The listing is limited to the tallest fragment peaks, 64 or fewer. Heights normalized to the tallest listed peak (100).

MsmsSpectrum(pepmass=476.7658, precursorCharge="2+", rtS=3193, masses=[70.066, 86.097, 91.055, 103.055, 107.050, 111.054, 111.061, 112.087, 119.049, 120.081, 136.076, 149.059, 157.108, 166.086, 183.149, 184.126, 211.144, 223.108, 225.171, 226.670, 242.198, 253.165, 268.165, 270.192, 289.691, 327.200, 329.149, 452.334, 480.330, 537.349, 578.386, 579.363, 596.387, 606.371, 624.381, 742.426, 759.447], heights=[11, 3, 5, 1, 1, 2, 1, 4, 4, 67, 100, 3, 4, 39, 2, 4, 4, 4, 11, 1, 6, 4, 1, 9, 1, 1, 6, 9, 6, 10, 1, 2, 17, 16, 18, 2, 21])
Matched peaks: y1 166.09, y2 329.15, b2 270.19, b4 480.33, b5 537.35, b6 624.38, b2-NH3 253.17, b6-H2O 606.37, a2 242.20, a4 452.33, a6 596.39, internal LP-CO 183.15, internal LP 211.14, internal PIG 268.17, imm. P 70.07, imm. L/I 86.10, imm. R-NH3 112.09, imm. F 120.08, imm. Y 136.08
What it could be:
#1 RLPIGSYF - high, 99%
Modifications: none
Formula: C46H69N11O11
Matched intensity: 83%
Bonds covered: 5 of 7
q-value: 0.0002
Taxon: Homo sapiens
Precursor neutral mass: 951.517 Da
Stretches of unproven order: R1-L2, P3-I4

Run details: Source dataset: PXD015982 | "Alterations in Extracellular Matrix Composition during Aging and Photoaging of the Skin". The sample comes from Homo sapiens. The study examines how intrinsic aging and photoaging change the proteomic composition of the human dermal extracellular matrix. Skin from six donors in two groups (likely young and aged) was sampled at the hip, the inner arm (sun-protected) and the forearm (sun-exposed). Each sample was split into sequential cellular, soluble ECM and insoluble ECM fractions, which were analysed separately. Sample details: material: skin, forearm (sun-exposed). Digest: trypsin. Analysis was carried out on LTQ Orbitrap Velos.